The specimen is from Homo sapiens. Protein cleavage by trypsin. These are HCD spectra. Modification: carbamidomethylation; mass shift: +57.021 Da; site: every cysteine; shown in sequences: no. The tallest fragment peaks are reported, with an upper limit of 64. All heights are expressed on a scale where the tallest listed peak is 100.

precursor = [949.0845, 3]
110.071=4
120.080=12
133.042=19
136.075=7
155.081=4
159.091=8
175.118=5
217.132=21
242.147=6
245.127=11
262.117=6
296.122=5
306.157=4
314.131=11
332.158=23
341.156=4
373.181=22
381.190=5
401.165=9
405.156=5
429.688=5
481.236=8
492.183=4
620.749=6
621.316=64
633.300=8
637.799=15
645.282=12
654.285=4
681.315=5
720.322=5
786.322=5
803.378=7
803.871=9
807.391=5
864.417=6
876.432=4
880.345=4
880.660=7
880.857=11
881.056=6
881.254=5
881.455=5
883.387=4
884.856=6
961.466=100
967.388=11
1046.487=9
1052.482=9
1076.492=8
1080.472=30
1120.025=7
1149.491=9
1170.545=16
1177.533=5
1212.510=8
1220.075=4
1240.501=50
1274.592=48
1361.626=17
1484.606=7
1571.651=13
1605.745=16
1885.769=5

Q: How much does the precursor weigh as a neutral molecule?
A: 2844.232 Da; that is (m/z − 1.00728) times 3.

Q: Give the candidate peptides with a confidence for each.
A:
- RTDPYSCSLCPFSPTDPGWPAFMR 99%

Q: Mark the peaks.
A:
120.08	immonium F
133.04	immonium C(cam)
136.08	immonium Y
155.08	internal PG
159.09	immonium W
175.12	y1
217.13	internal PF-28
245.13	internal PF
296.12	internal TDP-18
306.16	y2
314.13	internal TDP
332.16	internal PFS
341.16	internal PGW
373.18	b3
401.17	internal SPTD
405.16	internal CPF
481.24	y8^2
620.75	b10^2
621.32	y5
633.30	b5
637.80	y11^2
645.28	internal PFSPTD
654.29	internal PTDPGW
681.32	y12^2
720.32	b6
786.32	b13^2
803.38	y14^2
807.39	y6
864.42	y7
883.39	y15^2
961.47	y8
967.39	b8
1052.48	a9
1076.49	y9
1080.47	b9
1177.53	y10
1212.51	a10
1240.50	b10
1274.59	y11
1361.63	y12
1484.61	b12
1571.65	b13
1605.75	y14

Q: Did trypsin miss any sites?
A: 1, located after R1.

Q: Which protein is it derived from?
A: FAD synthase (FLAD1, Q8NFF5), residues 490 to 513.

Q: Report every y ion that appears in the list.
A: y1, y2, y5, y6, y7, y8, y9, y10, y11, y12, y14 and y15.